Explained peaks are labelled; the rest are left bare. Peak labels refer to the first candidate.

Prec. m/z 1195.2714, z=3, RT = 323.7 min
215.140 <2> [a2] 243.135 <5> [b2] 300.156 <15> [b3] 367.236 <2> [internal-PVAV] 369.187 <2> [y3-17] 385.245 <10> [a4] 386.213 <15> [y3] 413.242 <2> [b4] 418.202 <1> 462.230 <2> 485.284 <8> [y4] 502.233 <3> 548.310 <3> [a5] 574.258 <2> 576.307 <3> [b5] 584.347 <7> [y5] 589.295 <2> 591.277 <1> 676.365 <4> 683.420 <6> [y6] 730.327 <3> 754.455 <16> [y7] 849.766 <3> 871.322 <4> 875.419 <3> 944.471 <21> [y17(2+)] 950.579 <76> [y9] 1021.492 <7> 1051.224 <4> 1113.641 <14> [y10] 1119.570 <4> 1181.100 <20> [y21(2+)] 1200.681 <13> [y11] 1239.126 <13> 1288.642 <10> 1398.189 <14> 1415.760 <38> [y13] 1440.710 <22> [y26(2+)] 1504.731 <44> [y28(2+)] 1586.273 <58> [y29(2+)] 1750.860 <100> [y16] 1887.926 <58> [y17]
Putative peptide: LEGIYGASAFVDNIFVHGYDSQSYPVAVVVPNR
Confidence: 0.99
Mass error: +3.9 ppm
Matched intensity: 87%
Taxon: Toxoplasma gondii
Neutral mass: 3582.792 Da

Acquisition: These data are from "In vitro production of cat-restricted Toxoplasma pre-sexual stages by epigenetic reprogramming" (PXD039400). Species listed for the study: Homo sapiens and Toxoplasma gondii RH. Sample details: strain: RH AP2XII-1 mAID / AP2XI-2 mAID; material: infected human foreskin fibroblast cells; genotype: AP2XII-1 and AP2XI-2 conditional double knockdown (auxin-inducible degron); treatment: indole-3-acetic acid (AP2 depletion); time: 48 h; medium: DMEM with 10% fetal bovine serum. For digestion, trypsin was used. Measured on Q Exactive HF.